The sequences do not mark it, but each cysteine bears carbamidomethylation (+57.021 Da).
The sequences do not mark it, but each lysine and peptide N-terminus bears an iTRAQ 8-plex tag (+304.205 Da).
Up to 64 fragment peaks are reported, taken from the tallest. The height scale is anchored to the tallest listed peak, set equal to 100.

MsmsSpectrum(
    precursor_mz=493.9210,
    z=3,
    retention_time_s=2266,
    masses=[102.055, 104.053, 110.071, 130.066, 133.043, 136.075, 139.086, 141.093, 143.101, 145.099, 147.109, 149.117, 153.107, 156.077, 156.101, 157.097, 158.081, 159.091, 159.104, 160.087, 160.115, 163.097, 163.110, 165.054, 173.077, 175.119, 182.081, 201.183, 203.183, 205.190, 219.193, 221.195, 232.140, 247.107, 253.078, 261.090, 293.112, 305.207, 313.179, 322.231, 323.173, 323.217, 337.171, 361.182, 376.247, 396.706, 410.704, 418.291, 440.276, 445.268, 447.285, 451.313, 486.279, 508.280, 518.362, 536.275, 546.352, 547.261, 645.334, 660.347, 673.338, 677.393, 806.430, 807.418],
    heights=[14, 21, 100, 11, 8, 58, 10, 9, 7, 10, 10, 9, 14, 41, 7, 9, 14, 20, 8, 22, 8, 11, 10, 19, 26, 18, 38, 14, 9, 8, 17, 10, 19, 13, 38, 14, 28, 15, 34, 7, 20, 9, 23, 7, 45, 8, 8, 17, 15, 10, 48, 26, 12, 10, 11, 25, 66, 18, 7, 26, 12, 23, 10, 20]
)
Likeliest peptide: ACHFLWEGR (very high)
Chemical formula: C60[13C]7H98N19[15N]O16S | Calculated monoisotopic mass: 1478.7396 Da | Matched intensity: 31% | Cleavages seen: 8 of 8 | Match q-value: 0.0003 | Protein match: Mannosyltransferase (C7M84_023385, A0A3R7NCE5) | Residues: 177-185 | Organism: Penaeus vannamei | Order not shown by the fragments: none
Explained peaks:
- imm. E, 102.055
- imm. H, 110.071
- imm. C(cam), 133.043
- imm. W, 159.091
- y1, 175.119
- y2, 232.140
- b3^2, 337.171
- y3, 361.182
- b1, 376.247
- b4^2, 410.704
- a2, 508.280
- b2, 536.275
- y4, 547.261
- a3, 645.334
- y5, 660.347
- b3, 673.338
- y6, 807.418

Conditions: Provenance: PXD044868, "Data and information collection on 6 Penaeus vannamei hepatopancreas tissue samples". Organism of origin: Penaeus vannamei. The sample: material: hepatopancreas; treatment: white spot syndrome virus infection; time: 12 h post infection. Proteolysis was carried out with trypsin. Spectrometer: Q Exactive HF.